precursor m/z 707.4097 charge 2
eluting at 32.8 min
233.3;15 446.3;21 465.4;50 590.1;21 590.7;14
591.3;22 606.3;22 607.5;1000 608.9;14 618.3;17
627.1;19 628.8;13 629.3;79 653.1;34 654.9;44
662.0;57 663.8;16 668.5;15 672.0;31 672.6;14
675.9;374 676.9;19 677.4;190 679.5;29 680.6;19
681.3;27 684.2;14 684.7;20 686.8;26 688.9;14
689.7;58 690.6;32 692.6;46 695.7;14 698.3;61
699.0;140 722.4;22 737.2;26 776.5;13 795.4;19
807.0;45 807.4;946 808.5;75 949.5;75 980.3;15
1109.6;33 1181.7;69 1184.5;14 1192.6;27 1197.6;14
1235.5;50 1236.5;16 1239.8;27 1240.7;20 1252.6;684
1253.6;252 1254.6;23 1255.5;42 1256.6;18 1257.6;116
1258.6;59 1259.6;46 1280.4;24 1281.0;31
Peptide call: (tmtpro)-C(cam)GGIDK(tmtpro)R
Confidence: 0.85
Mass error: -0.5 ppm; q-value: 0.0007
Fragment annotation:
233.3;15(?) 446.3;21(?) 465.4;50(b1) 590.1;21(?) 590.7;14(?)
591.3;22(?) 606.3;22(?) 607.5;1000(y2) 608.9;14(?) 618.3;17(?)
627.1;19(?) 628.8;13(?) 629.3;79(?) 653.1;34(?) 654.9;44(?)
662.0;57(?) 663.8;16(?) 668.5;15(?) 672.0;31(?) 672.6;14(?)
675.9;374(?) 676.9;19(?) 677.4;190(?) 679.5;29(?) 680.6;19(?)
681.3;27(?) 684.2;14(?) 684.7;20(?) 686.8;26(?) 688.9;14(?)
689.7;58(?) 690.6;32(?) 692.6;46(?) 695.7;14(?) 698.3;61(?)
699.0;140(?) 722.4;22(y3) 737.2;26(?) 776.5;13(?) 795.4;19(?)
807.0;45(?) 807.4;946(b5) 808.5;75(b5 M+1) 949.5;75(y6) 980.3;15(?)
1109.6;33(?) 1181.7;69(?) 1184.5;14(?) 1192.6;27(?) 1197.6;14(?)
1235.5;50(?) 1236.5;16(?) 1239.8;27(b6) 1240.7;20(b6 M+1) 1252.6;684(?)
1253.6;252(?) 1254.6;23(?) 1255.5;42(?) 1256.6;18(?) 1257.6;116(?)
1258.6;59(?) 1259.6;46(?) 1280.4;24(?) 1281.0;31(?)

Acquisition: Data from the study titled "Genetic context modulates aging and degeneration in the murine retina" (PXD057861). Organism(s): Mus musculus. The sample: material: retina; mixed conditions: nine mouse strains at 4, 12 and 18 months, both sexes, plus pooled carrier channel. Digestion was done with trypsin. Acquisition: CID on Orbitrap Eclipse. Low-resolution MS/MS; allow 0.5 m/z on fragment masses.